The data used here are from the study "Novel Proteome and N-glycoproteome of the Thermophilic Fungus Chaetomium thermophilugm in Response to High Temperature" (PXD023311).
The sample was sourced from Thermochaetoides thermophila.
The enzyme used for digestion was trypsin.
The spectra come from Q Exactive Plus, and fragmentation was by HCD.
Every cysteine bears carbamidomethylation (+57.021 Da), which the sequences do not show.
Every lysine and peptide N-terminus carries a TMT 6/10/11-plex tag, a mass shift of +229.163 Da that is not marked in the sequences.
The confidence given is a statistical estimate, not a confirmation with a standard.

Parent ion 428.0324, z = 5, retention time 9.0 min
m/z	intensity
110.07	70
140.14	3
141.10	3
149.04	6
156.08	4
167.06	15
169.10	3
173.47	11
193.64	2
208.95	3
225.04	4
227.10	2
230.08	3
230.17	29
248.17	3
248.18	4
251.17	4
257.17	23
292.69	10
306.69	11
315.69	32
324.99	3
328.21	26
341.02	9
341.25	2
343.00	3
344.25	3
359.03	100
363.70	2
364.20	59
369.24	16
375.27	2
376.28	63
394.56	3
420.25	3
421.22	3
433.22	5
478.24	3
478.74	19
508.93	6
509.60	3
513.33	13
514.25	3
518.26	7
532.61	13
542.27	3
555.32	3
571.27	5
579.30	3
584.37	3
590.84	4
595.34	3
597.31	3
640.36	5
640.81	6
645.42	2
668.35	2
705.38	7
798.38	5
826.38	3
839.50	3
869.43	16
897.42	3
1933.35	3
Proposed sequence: RPEN[+0.9840]GGDANRPASAHK
Confidence: almost certain
Mods: deamidation on N4
Chemical formula: C83[13C]8H148N28[15N]2O29
Share of listed intensity explained: 53%
Backbone bonds with an ion: 10 of 15
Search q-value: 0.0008
Protein match: mRNA decay factor PAT1 domain-containing protein (CTHT_0037140, G0S7Q2)
Position in protein: 523-538
Marked peaks:
110.07	70	imm H
140.14	3	?
141.10	3	internal PA-CO
149.04	6	?
156.08	4	?
167.06	15	?
169.10	3	internal PA
173.47	11	?
193.64	2	b1^2
208.95	3	?
225.04	4	?
227.10	2	internal PE
230.08	3	internal N[+0.9840]GG
230.17	29	intact tag
248.17	3	?
248.18	4	?
251.17	4	?
257.17	23	y2^2
292.69	10	y3^2
306.69	11	b3^2
315.69	32	?
324.99	3	?
328.21	26	?
341.02	9	?
341.25	2	?
343.00	3	?
344.25	3	?
359.03	100	?
363.70	2	?
364.20	59	b4^2
369.24	16	?
375.27	2	?
376.28	63	y1
394.56	3	?
420.25	3	y6^2
421.22	3	b6^2
433.22	5	b10^3
478.24	3	?
478.74	19	b7^2
508.93	6	y13^3
509.60	3	?
513.33	13	y2
514.25	3	b8^2
518.26	7	b13^3
532.61	13	?
542.27	3	?
555.32	3	y8^2
571.27	5	?
579.30	3	?
584.37	3	y3
590.84	4	y9^2
595.34	3	b3-NH3
597.31	3	?
640.36	5	?
640.81	6	b10-NH3^2
645.42	2	?
668.35	2	y11-NH3^2
705.38	7	y12^2
798.38	5	?
826.38	3	?
839.50	3	y6
869.43	16	?
897.42	3	?
1933.35	3	?